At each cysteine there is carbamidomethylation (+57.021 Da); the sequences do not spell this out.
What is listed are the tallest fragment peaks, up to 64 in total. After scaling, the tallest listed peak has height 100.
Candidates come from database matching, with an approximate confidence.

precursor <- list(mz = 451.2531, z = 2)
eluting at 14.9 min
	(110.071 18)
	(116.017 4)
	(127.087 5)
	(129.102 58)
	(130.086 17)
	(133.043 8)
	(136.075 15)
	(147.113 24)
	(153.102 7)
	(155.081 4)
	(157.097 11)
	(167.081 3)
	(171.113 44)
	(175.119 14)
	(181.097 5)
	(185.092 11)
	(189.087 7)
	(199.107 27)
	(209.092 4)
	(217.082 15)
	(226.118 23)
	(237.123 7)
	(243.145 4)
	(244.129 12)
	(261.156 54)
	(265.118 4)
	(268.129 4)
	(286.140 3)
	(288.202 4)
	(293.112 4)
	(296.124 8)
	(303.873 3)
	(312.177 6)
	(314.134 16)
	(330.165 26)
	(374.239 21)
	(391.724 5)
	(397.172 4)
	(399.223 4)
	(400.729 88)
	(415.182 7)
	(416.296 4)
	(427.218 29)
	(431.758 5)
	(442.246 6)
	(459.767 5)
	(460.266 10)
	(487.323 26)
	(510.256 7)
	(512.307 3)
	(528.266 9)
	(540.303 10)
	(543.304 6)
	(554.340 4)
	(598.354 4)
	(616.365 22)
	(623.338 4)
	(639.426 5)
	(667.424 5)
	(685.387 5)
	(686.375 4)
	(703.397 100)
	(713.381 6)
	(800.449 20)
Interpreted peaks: y1 = 147.113 | y2 = 261.156 | y3 = 374.239 | y4 = 487.323 | y5 = 616.365 | y6 = 703.397 | y7 = 800.449 | y7 2+ = 400.729 | b2 = 199.107 | b3 = 286.140 | b4 = 415.182 | b5 = 528.266 | y1-H2O = 129.102 | y1-NH3 = 130.086 | y2-H2O = 243.145 | y2-NH3 = 244.129 | y5-H2O = 598.354 | y6-H2O = 685.387 | y6-NH3 = 686.375 | y7-H2O 2+ = 391.724 | b2-H2O = 181.097 | b3-H2O = 268.129 | b4-H2O = 397.172 | b5-H2O = 510.256 | b6-H2O = 623.338 | a2 = 171.113 | prec-H2O 2+ = 442.246 | internal PS-CO = 157.097 | internal PS-H2O = 167.081 | internal PS = 185.092 | internal SE-CO = 189.087 | internal SE = 217.082 | internal PSE-H2O = 296.124 | internal PSE = 314.134 | internal SEL = 330.165 | internal PSEL = 427.218 | internal PSELI = 540.303
Proposed peptide: TPSELINK 99%
Modified residues: none
Formula: C39H68N10O14
Theoretical neutral mass: 900.4916 Da
Precursor mass error: +0.0 ppm
Matched intensity: 79%
Cleavages seen: 7 of 7
Protein: Isoform 4 of Microtubule-associated protein 4 (MAP4, P27816-4)
Protein's organism: Homo sapiens
Measured neutral mass: 900.492 Da
Order taken from the database: none

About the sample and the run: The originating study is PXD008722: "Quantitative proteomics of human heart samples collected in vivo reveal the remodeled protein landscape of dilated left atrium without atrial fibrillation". Source organism: Homo sapiens. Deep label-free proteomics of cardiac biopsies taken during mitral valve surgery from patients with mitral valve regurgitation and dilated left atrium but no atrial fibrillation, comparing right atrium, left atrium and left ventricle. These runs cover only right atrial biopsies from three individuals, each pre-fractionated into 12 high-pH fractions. Protease: trypsin. The instrument in this experiment was Q Exactive; ions were fragmented by HCD.